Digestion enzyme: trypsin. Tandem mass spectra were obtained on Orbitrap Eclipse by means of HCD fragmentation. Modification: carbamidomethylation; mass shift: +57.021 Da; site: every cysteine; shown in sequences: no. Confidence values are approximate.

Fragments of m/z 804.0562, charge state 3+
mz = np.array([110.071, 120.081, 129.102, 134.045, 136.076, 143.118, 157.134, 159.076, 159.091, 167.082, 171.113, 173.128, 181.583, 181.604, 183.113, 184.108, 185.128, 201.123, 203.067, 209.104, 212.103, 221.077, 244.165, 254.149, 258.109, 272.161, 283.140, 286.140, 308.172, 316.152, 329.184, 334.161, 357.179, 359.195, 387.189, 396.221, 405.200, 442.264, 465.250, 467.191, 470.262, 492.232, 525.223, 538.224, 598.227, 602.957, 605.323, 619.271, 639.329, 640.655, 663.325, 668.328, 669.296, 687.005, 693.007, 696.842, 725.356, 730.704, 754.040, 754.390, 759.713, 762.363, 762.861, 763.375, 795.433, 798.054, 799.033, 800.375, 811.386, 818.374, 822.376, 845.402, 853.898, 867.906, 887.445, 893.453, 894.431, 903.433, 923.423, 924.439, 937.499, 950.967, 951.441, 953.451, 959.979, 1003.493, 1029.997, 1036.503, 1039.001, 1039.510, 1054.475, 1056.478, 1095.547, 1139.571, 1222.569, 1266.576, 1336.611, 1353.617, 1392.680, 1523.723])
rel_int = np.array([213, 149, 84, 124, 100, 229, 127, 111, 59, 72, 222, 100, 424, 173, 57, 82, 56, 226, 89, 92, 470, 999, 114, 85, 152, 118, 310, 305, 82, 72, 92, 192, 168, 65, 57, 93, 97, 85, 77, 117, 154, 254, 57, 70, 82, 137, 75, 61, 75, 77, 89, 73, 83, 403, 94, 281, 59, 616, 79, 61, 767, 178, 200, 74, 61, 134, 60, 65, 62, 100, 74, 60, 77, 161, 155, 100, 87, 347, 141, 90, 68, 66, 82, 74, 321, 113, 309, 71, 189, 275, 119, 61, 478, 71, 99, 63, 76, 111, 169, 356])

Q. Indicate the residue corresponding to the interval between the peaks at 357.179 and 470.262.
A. The interval measures 113.083 and matches leucine or isoleucine (L/I), residue mass 113.084.

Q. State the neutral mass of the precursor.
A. By the relation M = (m/z − 1.00728) × 3, M is 2409.147 Da.

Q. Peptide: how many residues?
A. The peptide has 24 residues.

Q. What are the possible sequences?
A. VADALTNAVAHVDDMPNALSALSD
Confidence: 0.99
Not ruled out: none

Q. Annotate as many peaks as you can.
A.
110.071,immonium H
134.045,y1
143.118,a2
157.134,int. AL-CO
159.076,int. SA
171.113,b2
173.128,int. LS-CO
183.113,int. LS-H2O
184.108,int. PN-CO
185.128,int. AL
201.123,int. LS
203.067,y2-H2O
209.104,int. AH
212.103,int. PN
221.077,y2
254.149,int. ALS-H2O
258.109,int. ADA
272.161,int. ALS
283.140,int. PNA
286.140,b3
308.172,int. VAH
316.152,y3-H2O
329.184,a4
334.161,y3
357.179,b4
359.195,int. SALS
387.189,y4-H2O
405.200,y4
442.264,a5
467.191,int. HVDD
470.262,b5
492.232,y5
605.323,y6
639.329,b13^2
668.328,b7-NH3
696.842,b14^2
762.363,b15^2
762.861,b15^2 13C
798.054,prec-H2O^3
867.906,b17^2
887.445,y9
894.431,b18-H2O^2
903.433,b18^2
950.967,b19-H2O^2
959.979,b19^2
1003.493,b20^2
1029.997,b21-H2O^2
1039.001,b21^2
1039.510,b21^2 13C
1095.547,b22^2
1392.680,b14
1523.723,b15